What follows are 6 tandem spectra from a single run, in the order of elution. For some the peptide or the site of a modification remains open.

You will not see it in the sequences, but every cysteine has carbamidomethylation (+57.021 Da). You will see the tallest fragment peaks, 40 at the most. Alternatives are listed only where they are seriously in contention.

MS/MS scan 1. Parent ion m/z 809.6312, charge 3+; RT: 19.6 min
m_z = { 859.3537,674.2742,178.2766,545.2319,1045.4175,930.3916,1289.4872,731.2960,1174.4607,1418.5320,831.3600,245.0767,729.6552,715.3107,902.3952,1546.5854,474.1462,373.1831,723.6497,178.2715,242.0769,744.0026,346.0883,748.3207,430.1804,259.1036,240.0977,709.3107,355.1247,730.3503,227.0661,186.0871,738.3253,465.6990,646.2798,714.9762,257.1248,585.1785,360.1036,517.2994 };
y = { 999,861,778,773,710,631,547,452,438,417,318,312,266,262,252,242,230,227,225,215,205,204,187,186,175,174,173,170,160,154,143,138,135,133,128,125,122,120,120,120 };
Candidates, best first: {"RSEGDEGQADEDEQQDDDMNGS": "99%"}
Modified residues: none
Molecular formula: C89H135N29O49S
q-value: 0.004
Species: Saccharomyces cerevisiae
Measured neutral mass: 2425.872 Da
Termini: one end was not made by the enzyme
Residues the ladder does not order: R1-E3, G4-D5, Q15-S22
What each peak is: 186.0871 internal GQ, 227.0661 internal DE-H2O, 245.0767 internal DE, 257.1248 internal QQ, 259.1036 y3-H2O, 346.0883 internal DDD, 360.1036 internal DED, 373.1831 b3, 430.1804 b8++, 465.6990 b9++, 474.1462 internal QDDD, 545.2319 b5, 646.2798 a6, 674.2742 b6, 731.2960 b7, 831.3600 a8, 859.3537 b8, 902.3952 a9, 930.3916 b9, 1045.4175 b10, 1174.4607 b11, 1289.4872 b12, 1418.5320 b13, 1546.5854 b14

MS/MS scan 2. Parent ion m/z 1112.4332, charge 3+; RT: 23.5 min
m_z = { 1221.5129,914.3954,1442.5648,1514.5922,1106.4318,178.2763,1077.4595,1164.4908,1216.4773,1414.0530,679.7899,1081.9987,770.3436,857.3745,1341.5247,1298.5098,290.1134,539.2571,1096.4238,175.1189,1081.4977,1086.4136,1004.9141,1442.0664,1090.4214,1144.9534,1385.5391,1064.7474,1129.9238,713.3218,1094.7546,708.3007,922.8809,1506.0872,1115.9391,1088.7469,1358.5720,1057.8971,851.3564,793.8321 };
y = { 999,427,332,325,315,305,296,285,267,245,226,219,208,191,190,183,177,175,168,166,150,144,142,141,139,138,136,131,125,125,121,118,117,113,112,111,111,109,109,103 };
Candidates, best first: {"S[+79.9663]YGSGGSSYGSGGGSYGSGGGGGGHGSYGSGSSSGGYR": "30%", "SYGSGGSS[+79.9663]YGSGGGSYGSGGGGGGHGSYGSGSSSGGYR": "15%", "SYGSGGSSYGS[+79.9663]GGGSYGSGGGGGGHGSYGSGSSSGGYR": "15%", "SYGSGGS[+79.9663]SYGSGGGSYGSGGGGGGHGSYGSGSSSGGYR": "10%"}
Measured neutral mass: 3334.278 Da
What each peak is (first sequence): 175.1189 y1, 290.1134 b3-H3PO4, 539.2571 y5, 679.7899 y14++, 708.3007 y15++, 713.3218 y7, 770.3436 y8, 793.8321 y18++, 857.3745 y9, 914.3954 y10, 922.8809 y22++, 1077.4595 y11, 1086.4136 b13-H3PO4, 1164.4908 y12, 1221.5129 y13, 1358.5720 y14

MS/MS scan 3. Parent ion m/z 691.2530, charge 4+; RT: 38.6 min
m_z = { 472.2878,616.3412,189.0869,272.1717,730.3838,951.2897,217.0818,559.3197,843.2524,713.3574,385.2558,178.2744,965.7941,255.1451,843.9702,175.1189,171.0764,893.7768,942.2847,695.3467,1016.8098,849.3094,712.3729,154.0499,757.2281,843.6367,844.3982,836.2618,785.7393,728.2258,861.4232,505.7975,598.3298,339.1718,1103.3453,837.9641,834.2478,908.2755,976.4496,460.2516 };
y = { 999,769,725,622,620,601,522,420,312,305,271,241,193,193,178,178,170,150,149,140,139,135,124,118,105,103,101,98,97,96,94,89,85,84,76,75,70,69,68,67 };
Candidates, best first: {"SEGDEGQADEDEQQDDDMNGSSLPR + a calcium ion in place of two protons (+37.947 Da) (site open)": "40%"}
Measured neutral mass: 2760.983 Da
What each peak is: 175.1189 y1, 189.0869 a2, 217.0818 b2, 255.1451 y2-NH3, 272.1717 y2, 385.2558 y3, 472.2878 y4, 559.3197 y5, 598.3298 y6-H2O, 616.3412 y6, 712.3729 y7-H2O, 713.3574 y7-NH3, 730.3838 y7, 844.3982 y8-NH3, 861.4232 y8, 976.4496 y9

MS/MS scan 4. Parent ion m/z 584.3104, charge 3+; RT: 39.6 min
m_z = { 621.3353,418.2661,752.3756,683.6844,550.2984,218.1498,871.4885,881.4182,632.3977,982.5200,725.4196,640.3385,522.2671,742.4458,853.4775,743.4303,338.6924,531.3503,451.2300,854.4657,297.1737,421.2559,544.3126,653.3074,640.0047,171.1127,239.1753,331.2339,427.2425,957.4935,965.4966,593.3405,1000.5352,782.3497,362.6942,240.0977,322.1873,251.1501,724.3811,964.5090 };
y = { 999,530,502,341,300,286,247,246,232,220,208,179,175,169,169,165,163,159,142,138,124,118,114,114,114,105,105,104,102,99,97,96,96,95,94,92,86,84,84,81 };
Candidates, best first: {"VAIHEAMEQQT[-18.0106]ISIAK": "35%", "VAIHEAME[-18.0106]QQTISIAK": "10%"}
Measured neutral mass: 1749.909 Da
What each peak is (first sequence): 171.1127 b2, 218.1498 y2, 251.1501 internal IH, 322.1873 internal AIH, 331.2339 y3, 418.2661 y4, 421.2559 b4, 427.2425 y8-NH3++, 451.2300 internal AIHE, 531.3503 y5, 550.2984 b5, 593.3405 a6, 621.3353 b6, 724.3811 a7, 725.4196 y7-NH3, 742.4458 y7, 752.3756 b7, 853.4775 y8-NH3, 881.4182 b8, 982.5200 y9-NH3

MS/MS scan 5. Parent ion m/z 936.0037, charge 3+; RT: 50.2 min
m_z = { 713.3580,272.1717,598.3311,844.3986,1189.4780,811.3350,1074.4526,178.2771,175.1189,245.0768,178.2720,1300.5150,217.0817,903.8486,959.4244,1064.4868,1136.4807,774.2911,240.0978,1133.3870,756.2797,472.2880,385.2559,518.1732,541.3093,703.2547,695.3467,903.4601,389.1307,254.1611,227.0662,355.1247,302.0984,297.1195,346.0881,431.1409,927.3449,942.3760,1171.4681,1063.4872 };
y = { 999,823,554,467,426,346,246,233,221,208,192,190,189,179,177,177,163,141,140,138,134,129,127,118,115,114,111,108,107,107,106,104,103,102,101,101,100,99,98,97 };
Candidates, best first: {"SEGDEGQADDDEQQDDDM[+15.9949]NGS[+79.9663]SLPR": "85%"}
Modified residues: oxidation on M18 and phosphorylation on S21
Molecular formula: C102H157N32O57PS
Species: Saccharomyces cerevisiae
Measured neutral mass: 2804.989 Da
Residues the ladder does not order: S1-E2, G3-D4, G6-Q7, D9-S21
What each peak is: 175.1189 y1, 217.0817 b2, 254.1611 y2-H2O, 272.1717 y2, 302.0984 internal EGD, 346.0881 internal DDD, 385.2559 y3, 389.1307 b4, 431.1409 internal EGDE, 472.2880 y4, 518.1732 b5, 541.3093 y5-H3PO4, 598.3311 y6-H3PO4, 703.2547 b7, 756.2797 b8-H2O, 774.2911 b8

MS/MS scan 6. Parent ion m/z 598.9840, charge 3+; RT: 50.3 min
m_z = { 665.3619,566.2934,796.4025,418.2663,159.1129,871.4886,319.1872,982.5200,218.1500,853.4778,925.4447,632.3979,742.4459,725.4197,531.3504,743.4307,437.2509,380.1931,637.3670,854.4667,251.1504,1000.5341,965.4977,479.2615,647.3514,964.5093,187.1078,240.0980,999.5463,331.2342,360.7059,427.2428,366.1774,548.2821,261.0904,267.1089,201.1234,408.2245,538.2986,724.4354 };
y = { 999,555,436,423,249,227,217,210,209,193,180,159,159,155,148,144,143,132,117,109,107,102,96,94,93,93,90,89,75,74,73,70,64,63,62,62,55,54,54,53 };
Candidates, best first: {"SVLHEVMEQQT[-18.0106]ISIAK": "45%"}
Measured neutral mass: 1793.930 Da
What each peak is: 159.1129 a2, 187.1078 b2, 201.1234 y2-NH3, 218.1500 y2, 251.1504 internal LH, 261.0904 internal ME, 267.1089 internal HE, 331.2342 y3, 366.1774 internal HEV, 380.1931 internal LHE, 418.2663 y4, 427.2428 y8-NH3++, 437.2509 b4, 479.2615 internal VLHE, 531.3504 y5, 538.2986 a5, 548.2821 b5-H2O, 566.2934 b5, 637.3670 a6, 647.3514 b6-H2O, 665.3619 b6, 724.4354 y7-H2O, 725.4197 y7-NH3, 742.4459 y7, 796.4025 b7, 853.4778 y8-NH3, 854.4667 y15++, 925.4447 b8, 982.5200 y9-NH3, 999.5463 y9

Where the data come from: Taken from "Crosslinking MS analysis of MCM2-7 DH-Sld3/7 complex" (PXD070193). The origin of the sample is Saccharomyces cerevisiae. The digestion used trypsin. Analysis was carried out on Orbitrap Fusion Lumos.